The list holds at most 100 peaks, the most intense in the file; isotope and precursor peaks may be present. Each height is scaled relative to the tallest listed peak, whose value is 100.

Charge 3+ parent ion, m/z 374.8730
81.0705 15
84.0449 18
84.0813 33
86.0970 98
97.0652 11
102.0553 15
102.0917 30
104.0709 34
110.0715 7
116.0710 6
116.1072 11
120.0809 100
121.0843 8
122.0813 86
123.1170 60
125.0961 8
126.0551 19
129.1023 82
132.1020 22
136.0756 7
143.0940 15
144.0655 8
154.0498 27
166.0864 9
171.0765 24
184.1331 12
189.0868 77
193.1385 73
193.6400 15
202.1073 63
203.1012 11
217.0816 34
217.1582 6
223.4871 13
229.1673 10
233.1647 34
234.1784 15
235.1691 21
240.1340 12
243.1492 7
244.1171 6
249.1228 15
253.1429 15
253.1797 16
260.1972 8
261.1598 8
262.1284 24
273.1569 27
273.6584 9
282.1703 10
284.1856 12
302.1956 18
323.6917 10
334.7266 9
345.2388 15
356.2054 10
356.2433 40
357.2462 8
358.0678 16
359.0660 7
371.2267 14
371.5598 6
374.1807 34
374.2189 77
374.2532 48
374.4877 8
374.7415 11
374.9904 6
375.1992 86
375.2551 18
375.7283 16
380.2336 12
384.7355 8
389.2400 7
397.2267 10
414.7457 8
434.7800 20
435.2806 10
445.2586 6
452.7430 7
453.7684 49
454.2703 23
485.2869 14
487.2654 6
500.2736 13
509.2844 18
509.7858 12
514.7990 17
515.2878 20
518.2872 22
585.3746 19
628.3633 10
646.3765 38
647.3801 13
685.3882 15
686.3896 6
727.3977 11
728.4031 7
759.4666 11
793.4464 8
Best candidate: SEFLKEEKL
ID confidence: 99%
Alternatives: none found
PTMs: none
Backbone bonds with an ion: 7 of 8
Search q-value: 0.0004
Source protein: Ubiquitin carboxyl-terminal hydrolase 48 (USP48, Q86UV5)
Location: 254-262
Taxon: Homo sapiens
Measured neutral mass: 1121.597 Da
Residues whose order the peaks leave open: S1-E2
Peak labels: 120.08 = imm(F); 86.10 = imm(L/I); 189.09 = a2; 453.77 = y7(2+); 646.38 = y5; 217.08 = b2; 84.08 = imm(K-17); 454.27 = y7(2+) M+1; 518.29 = y4; 132.10 = y1; 509.28 = y8-18(2+); 84.04 = imm(E-18); 102.06 = imm(E); 371.23 = y3-18; 647.38 = y5 M+1; 500.27 = y4-18; 380.23 = y6(2+); 509.79 = y8-18(2+) M+1; 759.47 = y6; 323.69 = y5(2+); 628.36 = y5-18; 121.08 = imm(F) M+1; 260.20 = y2; 389.24 = y3; 445.26 = y7-17(2+)

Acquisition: The sample comes from Homo sapiens. Experimental condition: strain: HMy2.C1R transfected with HLA-B*40:02; material: B lymphoblastoid cells; extract: HLA class I-bound peptides (W6/32 immunoaffinity, acid elution). Which protease was used? None; the peptides were measured undigested. Measured on Q Exactive (HCD).